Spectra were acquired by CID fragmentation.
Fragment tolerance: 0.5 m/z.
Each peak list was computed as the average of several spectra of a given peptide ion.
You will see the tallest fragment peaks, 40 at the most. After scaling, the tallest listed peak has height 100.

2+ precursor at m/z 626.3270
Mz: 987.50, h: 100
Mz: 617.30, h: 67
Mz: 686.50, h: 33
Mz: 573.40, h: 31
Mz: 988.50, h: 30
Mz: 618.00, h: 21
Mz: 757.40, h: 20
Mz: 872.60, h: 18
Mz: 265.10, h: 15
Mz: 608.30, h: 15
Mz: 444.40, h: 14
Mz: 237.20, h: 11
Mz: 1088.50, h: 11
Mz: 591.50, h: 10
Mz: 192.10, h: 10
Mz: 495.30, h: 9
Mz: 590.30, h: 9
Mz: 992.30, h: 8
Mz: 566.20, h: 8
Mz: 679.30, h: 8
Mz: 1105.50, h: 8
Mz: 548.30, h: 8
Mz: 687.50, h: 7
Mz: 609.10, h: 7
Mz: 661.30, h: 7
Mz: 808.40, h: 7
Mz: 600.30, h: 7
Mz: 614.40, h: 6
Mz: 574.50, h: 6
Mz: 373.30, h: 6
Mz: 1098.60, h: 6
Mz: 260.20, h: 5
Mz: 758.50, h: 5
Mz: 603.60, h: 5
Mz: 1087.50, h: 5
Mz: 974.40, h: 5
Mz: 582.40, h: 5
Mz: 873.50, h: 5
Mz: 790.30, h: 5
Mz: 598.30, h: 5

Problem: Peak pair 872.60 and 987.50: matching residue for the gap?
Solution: A gap of 114.90 fits aspartate (D), residue mass 115.03.

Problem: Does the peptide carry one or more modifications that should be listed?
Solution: Modifications to report: none.

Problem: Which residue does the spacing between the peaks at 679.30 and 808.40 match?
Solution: Observed 129.10, residue mass 129.04, matched to glutamate (E).

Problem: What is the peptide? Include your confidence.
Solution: YTDDALEALLK
Match probability: 0.99

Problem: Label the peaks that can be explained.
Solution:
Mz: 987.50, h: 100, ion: y9
Mz: 617.30, h: 67, ion: precursor-H2O++
Mz: 686.50, h: 33, ion: y6
Mz: 573.40, h: 31, ion: y5
Mz: 988.50, h: 30, ion: y9 isotope
Mz: 618.00, h: 21, ion: ?
Mz: 757.40, h: 20, ion: y7
Mz: 872.60, h: 18, ion: y8
Mz: 265.10, h: 15, ion: b2
Mz: 608.30, h: 15, ion: ?
Mz: 444.40, h: 14, ion: y4
Mz: 237.20, h: 11, ion: a2
Mz: 1088.50, h: 11, ion: y10
Mz: 591.50, h: 10, ion: ?
Mz: 192.10, h: 10, ion: ?
Mz: 495.30, h: 9, ion: b4
Mz: 590.30, h: 9, ion: ?
Mz: 992.30, h: 8, ion: b9
Mz: 566.20, h: 8, ion: b5
Mz: 679.30, h: 8, ion: b6
Mz: 1105.50, h: 8, ion: b10
Mz: 548.30, h: 8, ion: b5-H2O
Mz: 687.50, h: 7, ion: y6 isotope
Mz: 609.10, h: 7, ion: ?
Mz: 661.30, h: 7, ion: b6-H2O
Mz: 808.40, h: 7, ion: b7
Mz: 600.30, h: 7, ion: ?
Mz: 614.40, h: 6, ion: ?
Mz: 574.50, h: 6, ion: y5 isotope
Mz: 373.30, h: 6, ion: y3
Mz: 1098.60, h: 6, ion: ?
Mz: 260.20, h: 5, ion: y2
Mz: 758.50, h: 5, ion: y7 isotope
Mz: 603.60, h: 5, ion: ?
Mz: 1087.50, h: 5, ion: b10-H2O
Mz: 974.40, h: 5, ion: b9-H2O
Mz: 582.40, h: 5, ion: ?
Mz: 873.50, h: 5, ion: y8 isotope
Mz: 790.30, h: 5, ion: b7-H2O
Mz: 598.30, h: 5, ion: ?